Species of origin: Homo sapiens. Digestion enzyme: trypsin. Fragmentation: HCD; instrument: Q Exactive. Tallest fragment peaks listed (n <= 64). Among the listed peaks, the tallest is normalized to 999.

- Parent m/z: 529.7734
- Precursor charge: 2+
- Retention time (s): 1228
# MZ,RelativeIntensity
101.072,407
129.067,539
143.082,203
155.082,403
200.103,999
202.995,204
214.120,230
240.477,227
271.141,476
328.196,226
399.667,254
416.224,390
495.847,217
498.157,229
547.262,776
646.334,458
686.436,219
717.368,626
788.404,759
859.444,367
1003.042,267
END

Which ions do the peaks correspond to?
y4: 416.224
y5: 547.262
y6: 646.334
y7: 717.368
y8: 788.404
y9: 859.444
b2: 129.067
b3: 200.103
b4: 271.141
a2: 101.072
AA internal: 143.082
AAA internal: 214.120

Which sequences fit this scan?
GAAAAAVMSSSK[+8.0142], probability 99%

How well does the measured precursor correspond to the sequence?
+0.5 ppm, based on a calculated m/z of 529.7731.